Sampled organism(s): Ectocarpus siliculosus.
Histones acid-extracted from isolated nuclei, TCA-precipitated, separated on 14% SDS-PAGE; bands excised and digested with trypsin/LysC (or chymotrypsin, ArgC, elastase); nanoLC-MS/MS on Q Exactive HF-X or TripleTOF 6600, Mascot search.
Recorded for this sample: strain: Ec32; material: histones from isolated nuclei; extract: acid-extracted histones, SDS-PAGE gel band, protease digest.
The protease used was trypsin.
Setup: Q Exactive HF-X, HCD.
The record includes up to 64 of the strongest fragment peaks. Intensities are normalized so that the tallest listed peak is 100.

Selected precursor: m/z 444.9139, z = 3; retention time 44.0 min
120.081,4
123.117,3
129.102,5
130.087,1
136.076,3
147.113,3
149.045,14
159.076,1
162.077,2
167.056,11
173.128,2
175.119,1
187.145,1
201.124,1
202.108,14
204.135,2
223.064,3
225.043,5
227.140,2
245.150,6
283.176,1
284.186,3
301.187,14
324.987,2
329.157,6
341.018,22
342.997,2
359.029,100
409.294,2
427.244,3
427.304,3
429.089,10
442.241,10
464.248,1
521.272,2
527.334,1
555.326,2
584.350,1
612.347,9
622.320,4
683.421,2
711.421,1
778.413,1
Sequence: RGDLIGVTGYPGK (very high)
Modifications: none | Elemental formula: C59H97N17O18 | Calculated mass: 1331.7197 Da | Precursor error: +0.1 ppm | Intensity explained: 24% | Backbone bonds with an ion: 10 of 12 | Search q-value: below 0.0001 | Observed mass: 1331.720 Da | Stretches of unproven order: R1-D3
Peak assignments: y3 at 301.187, b4 at 442.241, b6 at 612.347, b3 at 329.157, y1-H2O at 129.102, y6 at 622.320, Y immonium at 136.076, y1 at 147.113, y5 at 521.272, y2 at 204.135, b5 at 555.326, a7 at 683.421, b7 at 711.421, a5 at 527.334, y1-NH3 at 130.087, y8 at 778.413, y3-H2O at 283.176, a6 at 584.350, y4 at 464.248